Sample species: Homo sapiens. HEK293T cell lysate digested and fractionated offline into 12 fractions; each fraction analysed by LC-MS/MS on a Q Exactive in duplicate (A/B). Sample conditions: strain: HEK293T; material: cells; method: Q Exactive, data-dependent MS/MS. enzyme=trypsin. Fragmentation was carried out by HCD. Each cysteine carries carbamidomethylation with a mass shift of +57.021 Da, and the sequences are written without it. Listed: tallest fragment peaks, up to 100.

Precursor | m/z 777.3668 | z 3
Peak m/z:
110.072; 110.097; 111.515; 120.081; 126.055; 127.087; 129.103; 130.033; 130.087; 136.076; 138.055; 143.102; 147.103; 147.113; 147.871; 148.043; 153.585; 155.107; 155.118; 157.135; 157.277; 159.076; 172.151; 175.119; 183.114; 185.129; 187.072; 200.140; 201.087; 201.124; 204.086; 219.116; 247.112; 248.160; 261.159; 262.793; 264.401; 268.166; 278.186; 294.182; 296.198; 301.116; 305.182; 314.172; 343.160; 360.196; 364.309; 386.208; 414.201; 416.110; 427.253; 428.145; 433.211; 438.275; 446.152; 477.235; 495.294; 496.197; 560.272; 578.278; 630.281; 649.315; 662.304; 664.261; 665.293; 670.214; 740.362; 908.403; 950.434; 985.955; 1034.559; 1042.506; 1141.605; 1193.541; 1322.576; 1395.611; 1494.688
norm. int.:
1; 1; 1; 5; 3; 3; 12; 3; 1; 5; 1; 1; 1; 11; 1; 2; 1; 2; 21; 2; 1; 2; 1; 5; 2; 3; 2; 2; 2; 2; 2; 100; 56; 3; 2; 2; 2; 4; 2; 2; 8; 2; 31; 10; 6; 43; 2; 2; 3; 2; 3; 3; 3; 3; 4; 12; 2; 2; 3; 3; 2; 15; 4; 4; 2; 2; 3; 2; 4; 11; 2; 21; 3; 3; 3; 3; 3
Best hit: M[+15.9949]VLAELYVSDREGSDATGDGTK
Assignment confidence: very high
Close rivals: none in contention
Formula: C96H156N26O39S
Mass error: +1.8 ppm
Share of listed intensity explained: 74%
Observed mass: 2329.079 Da
Peak labels:
| m/z | ion |
|---|---|
| 129.10 | y(1)-H2O |
| 130.09 | y(1)-NH3 |
| 136.08 | Imm-Y |
| 147.11 | y(1) |
| 157.14 | internal LA-CO |
| 159.08 | internal TG |
| 183.11 | b(2)-CH4SO |
| 185.13 | internal LA |
| 187.07 | internal EG |
| 201.09 | internal AE |
| 219.12 | a(2) |
| 247.11 | b(2) |
| 248.16 | y(2) |
| 296.20 | b(3)-CH4SO |
| 305.18 | y(3) |
| 314.17 | internal LAE |
| 360.20 | b(3) |
| 427.25 | internal LAEL |
| 477.24 | y(5) |
| 560.27 | b(5) |
| 578.28 | y(6) |
| 649.32 | y(7) |
| 740.36 | b(13)^2+ |
| 908.40 | y(10) |
| 950.43 | y(18)^2+ |
| 985.96 | y(19)^2+ |
| 1042.51 | y(20)^2+ |
| 1193.54 | y(12) |
| 1395.61 | y(14) |
| 1494.69 | y(15) |